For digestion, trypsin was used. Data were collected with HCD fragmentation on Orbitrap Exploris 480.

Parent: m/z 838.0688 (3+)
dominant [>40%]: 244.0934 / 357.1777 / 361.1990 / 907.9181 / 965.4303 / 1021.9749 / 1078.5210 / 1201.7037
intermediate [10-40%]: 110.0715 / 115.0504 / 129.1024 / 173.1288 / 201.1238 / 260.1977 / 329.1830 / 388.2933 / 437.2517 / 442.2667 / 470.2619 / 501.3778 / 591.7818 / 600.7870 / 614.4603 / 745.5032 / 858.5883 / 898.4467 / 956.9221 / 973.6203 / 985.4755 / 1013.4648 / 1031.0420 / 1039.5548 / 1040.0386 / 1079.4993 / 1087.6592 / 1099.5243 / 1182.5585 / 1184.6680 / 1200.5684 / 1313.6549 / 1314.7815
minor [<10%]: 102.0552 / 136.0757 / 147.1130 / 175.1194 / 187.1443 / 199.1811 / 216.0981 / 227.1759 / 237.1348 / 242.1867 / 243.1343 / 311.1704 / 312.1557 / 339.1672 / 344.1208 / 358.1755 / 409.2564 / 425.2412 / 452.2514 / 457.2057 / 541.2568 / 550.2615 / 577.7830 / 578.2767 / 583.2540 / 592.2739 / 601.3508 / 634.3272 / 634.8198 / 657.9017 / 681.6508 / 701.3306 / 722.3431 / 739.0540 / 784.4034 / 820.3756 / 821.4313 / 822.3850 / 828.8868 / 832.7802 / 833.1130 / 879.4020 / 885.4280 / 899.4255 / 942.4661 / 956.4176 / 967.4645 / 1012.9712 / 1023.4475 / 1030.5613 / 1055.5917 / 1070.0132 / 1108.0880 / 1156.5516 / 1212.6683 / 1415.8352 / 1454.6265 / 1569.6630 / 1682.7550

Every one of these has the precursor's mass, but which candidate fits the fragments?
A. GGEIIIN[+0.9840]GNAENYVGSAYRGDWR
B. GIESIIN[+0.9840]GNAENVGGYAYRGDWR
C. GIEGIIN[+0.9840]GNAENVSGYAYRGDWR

GGEIIIN[+0.9840]GNAENYVGSAYRGDWR, candidate A. Match counts for b and y ions: 13 for A, 5 for B and 11 for C.

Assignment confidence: near certain, 99%
Fragment ions:
- immonium E, 102.06
- b(2), 115.05
- immonium Y, 136.08
- y(1), 175.12
- internal-II-CO, 199.18
- a(3), 216.10
- internal-II, 227.18
- internal-EI, 243.13
- b(3), 244.09
- a(4), 329.18
- b(4)-H2O, 339.17
- b(4), 357.18
- y(2), 361.20
- a(5), 442.27
- b(5)-H2O, 452.25
- b(5), 470.26
- y(12)(2+), 722.34
- y(14)(2+), 822.39
- y(15)(2+), 879.40
- y(16)(2+), 907.92
- y(17)-H2O(2+), 956.42
- y(17)-NH3(2+), 956.92
- y(17)(2+), 965.43
- y(18)-H2O(2+), 1012.97
- y(18)-NH3(2+), 1013.46
- y(18)(2+), 1021.97
- y(19)(2+), 1078.52